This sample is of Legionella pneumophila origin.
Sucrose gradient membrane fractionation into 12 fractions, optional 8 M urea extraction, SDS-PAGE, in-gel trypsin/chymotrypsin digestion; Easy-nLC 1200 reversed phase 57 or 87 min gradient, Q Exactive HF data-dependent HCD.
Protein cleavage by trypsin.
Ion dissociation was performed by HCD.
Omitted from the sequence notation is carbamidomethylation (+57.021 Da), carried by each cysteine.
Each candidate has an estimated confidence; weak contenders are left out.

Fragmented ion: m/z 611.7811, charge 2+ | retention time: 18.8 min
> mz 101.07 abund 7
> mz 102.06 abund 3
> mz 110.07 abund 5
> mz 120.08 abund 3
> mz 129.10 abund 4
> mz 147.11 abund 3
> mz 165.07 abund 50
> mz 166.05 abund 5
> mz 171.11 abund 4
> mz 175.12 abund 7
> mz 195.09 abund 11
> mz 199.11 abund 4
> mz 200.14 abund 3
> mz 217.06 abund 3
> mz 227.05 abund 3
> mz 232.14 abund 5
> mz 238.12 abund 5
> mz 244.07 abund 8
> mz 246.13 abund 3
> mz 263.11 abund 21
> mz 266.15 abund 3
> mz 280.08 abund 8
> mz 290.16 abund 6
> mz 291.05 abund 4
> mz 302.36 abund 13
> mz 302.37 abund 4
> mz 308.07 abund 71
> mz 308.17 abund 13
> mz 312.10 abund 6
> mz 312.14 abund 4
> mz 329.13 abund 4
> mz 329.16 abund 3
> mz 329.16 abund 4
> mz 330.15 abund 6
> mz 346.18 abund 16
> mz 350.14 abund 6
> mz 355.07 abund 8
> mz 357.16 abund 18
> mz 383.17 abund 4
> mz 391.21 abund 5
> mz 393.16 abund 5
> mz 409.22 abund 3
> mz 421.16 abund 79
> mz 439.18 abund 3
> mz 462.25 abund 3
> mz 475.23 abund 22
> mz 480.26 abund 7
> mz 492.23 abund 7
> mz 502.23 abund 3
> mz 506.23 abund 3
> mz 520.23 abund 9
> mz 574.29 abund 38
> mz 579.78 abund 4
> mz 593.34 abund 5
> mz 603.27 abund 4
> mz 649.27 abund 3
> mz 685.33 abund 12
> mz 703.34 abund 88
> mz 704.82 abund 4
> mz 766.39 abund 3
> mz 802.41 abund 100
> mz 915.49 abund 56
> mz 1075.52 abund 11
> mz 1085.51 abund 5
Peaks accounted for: 102.06 is imm E; 175.12 is y1+; 232.14 is y2+; 244.07 is b2-CH4SO+; 280.08 is a2+; 308.07 is b2+; 329.16 is y3-NH3+; 346.18 is y3+; 357.16 is b3-CH4SO+; 393.16 is a3+; 421.16 is b3+; 475.23 is y4+; 492.23 is a4+; 502.23 is internal CLVE; 520.23 is b4+; 574.29 is y5+; 579.78 is parent-CH4SO++; 603.27 is parent-NH3++; 649.27 is b5+; 685.33 is y6-H2O+; 703.34 is y6+; 802.41 is y7+; 915.49 is y8+; 1075.52 is y9+
Rank 1: M(ox)CLVEVENGR
Probability: 0.99
Next best: none
Modifications: oxidation on M1; Calculated mass: 1221.5482 Da; Error: -0.4 ppm; Share of listed intensity explained: 69%; Bonds covered: 9 of 9; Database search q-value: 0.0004; Measured neutral mass: 1221.548 Da; Residues whose order the peaks leave open: none